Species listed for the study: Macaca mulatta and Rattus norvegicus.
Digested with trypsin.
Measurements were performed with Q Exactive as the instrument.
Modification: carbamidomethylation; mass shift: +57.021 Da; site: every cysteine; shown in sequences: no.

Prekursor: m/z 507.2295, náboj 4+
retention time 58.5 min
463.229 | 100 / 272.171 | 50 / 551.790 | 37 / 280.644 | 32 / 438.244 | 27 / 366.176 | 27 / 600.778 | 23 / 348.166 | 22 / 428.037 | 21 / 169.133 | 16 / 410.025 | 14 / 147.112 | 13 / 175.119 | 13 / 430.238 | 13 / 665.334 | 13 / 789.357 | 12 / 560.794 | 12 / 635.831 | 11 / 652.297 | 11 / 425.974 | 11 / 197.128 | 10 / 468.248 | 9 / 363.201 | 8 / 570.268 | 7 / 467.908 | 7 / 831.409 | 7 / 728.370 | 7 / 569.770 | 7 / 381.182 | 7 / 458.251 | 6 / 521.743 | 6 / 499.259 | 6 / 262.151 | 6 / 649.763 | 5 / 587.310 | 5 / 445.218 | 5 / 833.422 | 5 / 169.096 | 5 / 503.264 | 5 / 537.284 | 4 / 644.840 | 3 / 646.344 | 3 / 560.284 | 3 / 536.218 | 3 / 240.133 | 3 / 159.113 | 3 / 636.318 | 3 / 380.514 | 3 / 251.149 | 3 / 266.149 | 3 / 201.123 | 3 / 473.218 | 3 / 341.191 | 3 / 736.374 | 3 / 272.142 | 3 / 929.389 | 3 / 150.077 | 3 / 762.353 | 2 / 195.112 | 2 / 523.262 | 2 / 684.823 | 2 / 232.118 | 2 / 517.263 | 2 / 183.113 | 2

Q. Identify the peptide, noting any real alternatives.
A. HIDPPPAPVQDRS(ph)PS(ph)PR
Confidence in the match: very high, 99%
Next best: none

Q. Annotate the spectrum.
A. [(169.096, "int(PA)"), (169.133, "int(PV-CO)"), (175.119, "y1"), (195.112, "int(PP)"), (197.128, "int(PV)"), (232.118, "b4^2"), (251.149, "b2"), (266.149, "int(PPA)"), (272.171, "y2"), (280.644, "b5^2"), (341.191, "y3-H3PO4"), (348.166, "b3-H2O"), (363.201, "int(PPPA)"), (366.176, "b3"), (438.244, "y4-H3PO4"), (445.218, "b4-H2O"), (463.229, "b4"), (499.259, "int(VQDR)"), (536.218, "y4"), (560.284, "b5"), (600.778, "y10-H3PO4^2"), (649.763, "y10^2"), (684.823, "y12-H3PO4^2"), (728.370, "b7")]

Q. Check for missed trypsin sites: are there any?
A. It contains 1, located after R12.

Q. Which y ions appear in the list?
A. y1, y2, y4 and y10.

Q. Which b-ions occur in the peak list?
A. b2, b3, b4, b5 and b7.

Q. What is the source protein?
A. Microtubule-associated protein 1B (EGK_16567, G7MU92, Macaca mulatta), residues 2197 to 2213; it is shared, with other genes numbering 1.